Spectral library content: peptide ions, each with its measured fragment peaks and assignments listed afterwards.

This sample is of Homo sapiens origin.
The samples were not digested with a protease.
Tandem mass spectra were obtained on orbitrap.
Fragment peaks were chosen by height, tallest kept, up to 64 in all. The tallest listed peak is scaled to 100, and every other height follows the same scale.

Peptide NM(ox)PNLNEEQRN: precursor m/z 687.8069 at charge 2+
-----
(1113.533) 100 y9
(181.061) 43
(1096.506) 30 y9-NH3
(789.350) 20 y6
(170.093) 20
(902.435) 19 y7
(262.087) 17 b2
(999.481) 16
(1016.478) 15 y8
(129.103) 14
(212.104) 11 int PN
(675.308) 9 y5
(417.222) 8 y3
(1276.562) 7
(1027.446) 6
(303.107) 6
(546.264) 6 y4
(1293.586) 6
(198.088) 5 b2-CH4SO
(182.070) 5
(245.060) 5 b2-NH3
(772.326) 4 y6-NH3
(981.476) 4
(136.076) 4
(153.067) 4
(885.404) 4 y7-NH3
(136.062) 4
(155.093) 3
(164.035) 3
(325.188) 3 int PNL
(557.270) 3 y9 2+
(548.756) 3 y9-NH3 2+
(367.208) 3
(1196.557) 3
(1079.484) 3
(400.195) 2 y3-NH3
(982.451) 2
(289.163) 2 y2
(295.140) 2 b3-CH4SO
(555.280) 2
(125.071) 2
(697.316) 2 int PNLNEE
(1024.523) 2
(1095.520) 2 y9-H2O
(1179.543) 2
(657.298) 2 y5-H2O
(964.450) 2
(439.230) 2 int PNLN
(469.232) 2
(568.272) 2 int PNLNE
(630.271) 2
(167.082) 2
(266.126) 2
(912.418) 2
(123.081) 1
(200.140) 1
(278.115) 1
(799.334) 1
(272.137) 1 y2-NH3
(800.321) 1
(303.178) 1
(788.397) 1
(884.426) 1 y7-H2O
(375.132) 1
-----
Confidence in the match: very high, 99%

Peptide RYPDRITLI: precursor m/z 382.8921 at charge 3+
-----
(987.576) 100 a8
(874.491) 70 a7
(688.354) 57 b5
(884.494) 47
(902.490) 46 b7
(943.549) 43
(858.462) 35
(132.102) 31 y1
(532.253) 18 b4
(970.551) 14
(671.327) 14 b5-NH3
(320.173) 10 b2
(830.465) 10
(773.443) 10
(660.359) 8 a5
(129.103) 7
(668.412) 6
(756.420) 6
(429.237) 6
(275.152) 5
(401.225) 5 b6 2+
(136.076) 5 imm Y
(400.731) 5
(926.522) 5
(784.411) 5 b6-NH3
(1015.570) 5 b8
(451.254) 5
(157.109) 5
(120.081) 5
(549.279) 4
(336.167) 4 b5-NH3 2+
(867.449) 4
(295.152) 4
(555.326) 4
(352.161) 4
(485.287) 4
(456.331) 4
(181.084) 3
(292.178) 3 a2
(645.353) 3
(233.129) 3
(187.145) 3
(123.042) 3
(815.445) 3
(643.332) 2
(928.530) 2
(841.445) 2
(885.464) 2 b7-NH3
(371.206) 2
(515.226) 2 b4-NH3
(226.156) 2
(279.157) 2
(646.333) 2
(718.391) 2
(630.337) 2
(209.080) 2
(343.246) 2
(460.268) 2
(787.448) 2
(303.146) 2 b2-NH3
(714.396) 1
(407.737) 1
(511.268) 1
(654.301) 1
-----
Confidence in the match: very high, 99%